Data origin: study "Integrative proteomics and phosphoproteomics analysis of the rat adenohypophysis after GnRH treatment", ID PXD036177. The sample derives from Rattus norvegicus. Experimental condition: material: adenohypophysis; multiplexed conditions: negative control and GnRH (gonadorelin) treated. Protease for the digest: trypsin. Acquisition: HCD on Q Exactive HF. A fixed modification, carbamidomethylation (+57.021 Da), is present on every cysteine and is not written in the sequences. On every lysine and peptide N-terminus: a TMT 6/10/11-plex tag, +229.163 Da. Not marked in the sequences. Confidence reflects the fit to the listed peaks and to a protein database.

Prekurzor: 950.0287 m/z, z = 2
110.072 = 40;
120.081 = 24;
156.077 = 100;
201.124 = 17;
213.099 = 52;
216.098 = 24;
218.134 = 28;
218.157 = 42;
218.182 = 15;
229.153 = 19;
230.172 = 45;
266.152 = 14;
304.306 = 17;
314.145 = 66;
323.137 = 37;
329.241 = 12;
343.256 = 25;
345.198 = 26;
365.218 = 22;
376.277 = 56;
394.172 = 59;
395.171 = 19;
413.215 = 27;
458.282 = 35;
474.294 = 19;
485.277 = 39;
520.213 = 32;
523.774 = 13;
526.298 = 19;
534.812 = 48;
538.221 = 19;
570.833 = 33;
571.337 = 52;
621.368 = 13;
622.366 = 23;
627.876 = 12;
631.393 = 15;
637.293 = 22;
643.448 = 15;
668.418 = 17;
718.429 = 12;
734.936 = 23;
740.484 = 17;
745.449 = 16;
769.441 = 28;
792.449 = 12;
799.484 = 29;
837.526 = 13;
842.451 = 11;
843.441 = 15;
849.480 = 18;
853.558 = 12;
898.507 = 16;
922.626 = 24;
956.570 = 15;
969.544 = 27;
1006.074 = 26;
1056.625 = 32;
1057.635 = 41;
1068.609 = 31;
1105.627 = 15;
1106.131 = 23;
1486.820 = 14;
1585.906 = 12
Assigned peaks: y1 156.077, y2 213.099, y3 314.145, y4 413.215, y5 526.298, b1 345.198, b2 458.282, b4 668.418, b6 898.507, b7 969.544, b8 1068.609, b12 1486.820, b13 1585.906, H immonium 110.072, F immonium 120.081, cleaved tag 230.172
Best candidate: DLPITEAVFSALVTGH (prob. 99%)
Modified residues: only the fixed ones
Formula: C84[13C]4H140N19[15N]O26
Monoisotopic mass: 1898.0352 Da
Matched intensity: 33%
Cleavages seen: 11 of 15
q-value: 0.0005
Source protein: Leucine-rich PPR motif-containing protein, mitochondrial (Lrpprc, Q5SGE0)
Species: Rattus norvegicus
Termini: one end was not made by the enzyme
Order not fixed by the main ion series: P3-I4, T5-E6, F9-A11